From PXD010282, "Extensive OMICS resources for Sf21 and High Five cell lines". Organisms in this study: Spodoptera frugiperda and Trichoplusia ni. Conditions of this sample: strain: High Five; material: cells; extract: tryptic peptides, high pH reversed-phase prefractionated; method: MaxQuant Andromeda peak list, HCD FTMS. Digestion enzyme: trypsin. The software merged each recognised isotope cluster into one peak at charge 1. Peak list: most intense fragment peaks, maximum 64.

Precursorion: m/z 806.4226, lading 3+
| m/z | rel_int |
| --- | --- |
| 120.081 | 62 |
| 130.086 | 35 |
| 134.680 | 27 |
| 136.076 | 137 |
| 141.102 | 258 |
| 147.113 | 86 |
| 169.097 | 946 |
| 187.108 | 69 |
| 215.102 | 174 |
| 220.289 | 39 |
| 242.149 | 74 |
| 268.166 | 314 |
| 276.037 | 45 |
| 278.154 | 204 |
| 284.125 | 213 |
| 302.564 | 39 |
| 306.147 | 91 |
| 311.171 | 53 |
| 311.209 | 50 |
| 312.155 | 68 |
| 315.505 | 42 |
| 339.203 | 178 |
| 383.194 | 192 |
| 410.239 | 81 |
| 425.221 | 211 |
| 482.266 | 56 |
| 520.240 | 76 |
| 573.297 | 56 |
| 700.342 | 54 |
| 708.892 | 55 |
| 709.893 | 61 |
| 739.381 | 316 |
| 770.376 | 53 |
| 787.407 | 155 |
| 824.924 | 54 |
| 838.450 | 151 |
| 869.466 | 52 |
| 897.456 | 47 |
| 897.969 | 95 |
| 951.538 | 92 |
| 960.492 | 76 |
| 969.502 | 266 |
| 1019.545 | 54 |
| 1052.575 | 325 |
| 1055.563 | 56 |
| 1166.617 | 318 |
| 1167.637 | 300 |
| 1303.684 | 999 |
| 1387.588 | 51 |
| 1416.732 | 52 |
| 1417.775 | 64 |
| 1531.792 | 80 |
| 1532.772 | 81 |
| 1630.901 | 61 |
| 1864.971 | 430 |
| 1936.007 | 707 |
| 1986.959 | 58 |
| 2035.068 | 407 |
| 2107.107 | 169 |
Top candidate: VDPAVAAYVDIHNTLVNSLFMK
Chance of being right: 99%
Competing matches: none found
Chemical formula: C110H173N27O32S
Theoretical neutral mass: 2416.2461 Da
Explained intensity: 78%
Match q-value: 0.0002
Order not shown by the fragments: V1-D2, N17-L19
Peak assignments:
| m/z | ion |
|---|---|
| 147.113 | y1 |
| 278.154 | y2 |
| 425.221 | y3 |
| 739.381 | y6 |
| 838.450 | y7 |
| 951.538 | y8 |
| 1052.575 | y9 |
| 1166.617 | y10 |
| 1303.684 | y11 |
| 708.892 | y12 2+ |
| 1531.792 | y13 |
| 897.456 | y15 2+ |
| 1864.971 | y16 |
| 1936.007 | y17 |
| 2035.068 | y18 |
| 215.102 | b2 |
| 312.155 | b3 |
| 383.194 | b4 |
| 482.266 | b5 |
| 787.407 | b8 |
| 130.086 | y1-NH3 |
| 187.108 | a2 |
| 141.102 | internal PA-CO |
| 169.097 | internal PA |
| 242.149 | internal AVA |
| 268.166 | internal PAV |
| 284.125 | internal DPA |
| 306.147 | internal AAY |
| 339.203 | internal PAVA |
| 410.239 | internal PAVAA |
| 120.081 | immonium F |
| 136.076 | immonium Y |